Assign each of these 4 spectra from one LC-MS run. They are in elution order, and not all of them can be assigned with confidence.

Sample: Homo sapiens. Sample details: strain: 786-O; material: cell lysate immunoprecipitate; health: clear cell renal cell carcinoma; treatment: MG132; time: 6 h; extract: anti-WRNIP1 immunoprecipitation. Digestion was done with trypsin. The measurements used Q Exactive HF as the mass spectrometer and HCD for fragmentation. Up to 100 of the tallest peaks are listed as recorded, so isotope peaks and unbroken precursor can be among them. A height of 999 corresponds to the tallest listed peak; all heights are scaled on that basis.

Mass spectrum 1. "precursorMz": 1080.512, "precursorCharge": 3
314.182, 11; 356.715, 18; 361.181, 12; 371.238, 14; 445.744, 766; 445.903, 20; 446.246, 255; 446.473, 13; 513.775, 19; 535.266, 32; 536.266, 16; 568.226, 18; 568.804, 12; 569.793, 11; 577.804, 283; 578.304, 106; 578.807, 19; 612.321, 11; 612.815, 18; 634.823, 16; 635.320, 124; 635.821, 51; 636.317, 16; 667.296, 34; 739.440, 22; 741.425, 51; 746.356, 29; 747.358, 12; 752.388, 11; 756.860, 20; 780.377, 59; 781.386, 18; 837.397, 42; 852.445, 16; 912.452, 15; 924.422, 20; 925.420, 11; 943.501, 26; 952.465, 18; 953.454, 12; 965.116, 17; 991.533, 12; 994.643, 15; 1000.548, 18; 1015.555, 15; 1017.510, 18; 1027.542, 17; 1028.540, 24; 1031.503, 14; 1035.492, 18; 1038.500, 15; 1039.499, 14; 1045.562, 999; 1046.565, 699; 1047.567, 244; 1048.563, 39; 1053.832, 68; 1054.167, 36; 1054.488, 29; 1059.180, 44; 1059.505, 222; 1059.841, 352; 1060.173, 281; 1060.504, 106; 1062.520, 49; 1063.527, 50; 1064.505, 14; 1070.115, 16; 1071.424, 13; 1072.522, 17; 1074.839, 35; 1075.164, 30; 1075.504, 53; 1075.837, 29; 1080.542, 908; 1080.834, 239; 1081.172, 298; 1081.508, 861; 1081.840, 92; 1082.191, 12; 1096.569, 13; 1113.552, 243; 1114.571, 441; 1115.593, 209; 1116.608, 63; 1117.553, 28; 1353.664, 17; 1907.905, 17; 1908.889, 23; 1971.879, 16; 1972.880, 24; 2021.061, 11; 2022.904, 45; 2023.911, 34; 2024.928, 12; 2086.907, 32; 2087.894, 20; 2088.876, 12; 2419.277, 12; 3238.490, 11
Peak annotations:
m/z 371.238: y3
m/z 356.715: y6²⁺
m/z 513.775: y10²⁺
m/z 577.804: y11²⁺
m/z 634.823: y12²⁺
m/z 746.356: b6
m/z 612.815: b11²⁺
m/z 1353.664: b12
m/z 1971.879: b18
m/z 568.804: y11-H2O²⁺
m/z 1059.180: precursor-CH4SO³⁺
m/z 1074.839: precursor-NH3³⁺
m/z 578.304: y11²⁺ M+1
m/z 578.807: y11²⁺ M+2
m/z 747.358: b6 M+1
m/z 1075.164: precursor-NH3³⁺ M+1
m/z 1075.504: precursor-NH3³⁺ M+2
m/z 1075.837: precursor-NH3³⁺ M+3
m/z 1972.880: b18 M+1
Best match: RPQYSNPPVQGEVM(+15.99)EGADNQGAGEQGRPVR 0.90
PTMs: oxidation on M14
Backbone bonds with an ion: 8 of 29
Protein's organism: Homo sapiens
Order not shown by the fragments: R1-N6, P7-G11, V13-D18, G21-E24, Q25-R27, P28-R30

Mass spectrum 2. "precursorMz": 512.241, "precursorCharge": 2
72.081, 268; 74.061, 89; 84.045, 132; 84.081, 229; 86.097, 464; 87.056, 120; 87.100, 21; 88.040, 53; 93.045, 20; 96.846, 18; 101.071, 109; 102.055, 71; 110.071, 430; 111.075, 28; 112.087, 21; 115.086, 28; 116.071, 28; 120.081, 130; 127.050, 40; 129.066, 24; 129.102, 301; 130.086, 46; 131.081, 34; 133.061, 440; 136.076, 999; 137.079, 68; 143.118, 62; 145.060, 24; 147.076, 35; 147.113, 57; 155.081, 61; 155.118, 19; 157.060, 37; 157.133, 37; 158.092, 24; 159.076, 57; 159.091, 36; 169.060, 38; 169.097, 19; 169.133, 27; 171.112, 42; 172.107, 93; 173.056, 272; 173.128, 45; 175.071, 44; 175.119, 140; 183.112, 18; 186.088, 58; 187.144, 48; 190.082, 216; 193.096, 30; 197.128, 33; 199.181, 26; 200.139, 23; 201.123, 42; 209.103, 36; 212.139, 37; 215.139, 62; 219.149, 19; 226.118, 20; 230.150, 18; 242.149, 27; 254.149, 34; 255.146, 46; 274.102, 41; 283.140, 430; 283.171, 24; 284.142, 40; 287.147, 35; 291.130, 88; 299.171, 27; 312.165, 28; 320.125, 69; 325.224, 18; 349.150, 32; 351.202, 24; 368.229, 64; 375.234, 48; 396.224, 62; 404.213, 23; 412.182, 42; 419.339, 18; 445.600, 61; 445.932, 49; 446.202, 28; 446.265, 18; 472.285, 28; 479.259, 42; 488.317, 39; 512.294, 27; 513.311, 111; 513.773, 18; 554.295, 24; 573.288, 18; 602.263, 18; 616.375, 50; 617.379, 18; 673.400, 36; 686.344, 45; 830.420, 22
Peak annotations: no assignments
Best match: unassigned

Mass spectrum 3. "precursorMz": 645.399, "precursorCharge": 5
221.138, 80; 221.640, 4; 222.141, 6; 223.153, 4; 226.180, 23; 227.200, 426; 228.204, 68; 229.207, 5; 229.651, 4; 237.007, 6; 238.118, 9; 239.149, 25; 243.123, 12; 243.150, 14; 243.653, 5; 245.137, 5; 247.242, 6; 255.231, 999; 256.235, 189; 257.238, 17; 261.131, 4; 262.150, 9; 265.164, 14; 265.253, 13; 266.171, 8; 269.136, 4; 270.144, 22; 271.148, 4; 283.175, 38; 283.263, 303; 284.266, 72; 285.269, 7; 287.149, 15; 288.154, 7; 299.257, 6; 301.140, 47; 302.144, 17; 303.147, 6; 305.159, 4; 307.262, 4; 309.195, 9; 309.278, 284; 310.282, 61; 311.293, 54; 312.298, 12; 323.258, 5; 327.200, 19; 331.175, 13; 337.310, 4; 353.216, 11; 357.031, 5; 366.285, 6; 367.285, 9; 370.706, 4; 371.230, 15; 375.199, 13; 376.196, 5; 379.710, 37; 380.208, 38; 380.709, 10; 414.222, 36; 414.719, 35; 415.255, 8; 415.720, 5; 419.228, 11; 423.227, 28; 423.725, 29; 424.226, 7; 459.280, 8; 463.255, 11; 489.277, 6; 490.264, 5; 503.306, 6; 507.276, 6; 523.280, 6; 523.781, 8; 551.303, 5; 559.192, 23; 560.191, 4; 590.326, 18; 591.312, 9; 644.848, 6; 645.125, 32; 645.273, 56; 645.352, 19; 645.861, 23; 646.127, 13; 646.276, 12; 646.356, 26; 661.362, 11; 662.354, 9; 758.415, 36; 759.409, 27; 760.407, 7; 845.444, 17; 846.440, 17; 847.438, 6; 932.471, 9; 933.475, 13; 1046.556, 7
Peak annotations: no assignments
Best match: no peptide assigned

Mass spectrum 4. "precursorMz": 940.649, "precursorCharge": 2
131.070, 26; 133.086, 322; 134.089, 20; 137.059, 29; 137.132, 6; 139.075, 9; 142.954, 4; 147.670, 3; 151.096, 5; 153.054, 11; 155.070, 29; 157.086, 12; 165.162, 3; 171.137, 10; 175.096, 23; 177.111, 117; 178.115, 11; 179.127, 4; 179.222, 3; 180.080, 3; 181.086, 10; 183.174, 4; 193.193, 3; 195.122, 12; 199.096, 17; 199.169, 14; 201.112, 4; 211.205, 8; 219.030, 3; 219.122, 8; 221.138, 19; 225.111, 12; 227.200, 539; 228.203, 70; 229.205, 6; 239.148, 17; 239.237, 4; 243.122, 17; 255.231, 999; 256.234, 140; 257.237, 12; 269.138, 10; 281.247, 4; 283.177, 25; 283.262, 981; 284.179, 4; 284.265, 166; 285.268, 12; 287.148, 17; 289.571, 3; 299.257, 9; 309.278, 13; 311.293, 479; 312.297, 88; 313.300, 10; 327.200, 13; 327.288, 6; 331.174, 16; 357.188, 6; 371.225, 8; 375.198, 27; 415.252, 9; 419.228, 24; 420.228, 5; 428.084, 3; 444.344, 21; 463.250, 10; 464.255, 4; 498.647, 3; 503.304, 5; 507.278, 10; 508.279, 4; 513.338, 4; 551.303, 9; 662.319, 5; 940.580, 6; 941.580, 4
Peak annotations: no assignments
Best match: no confident match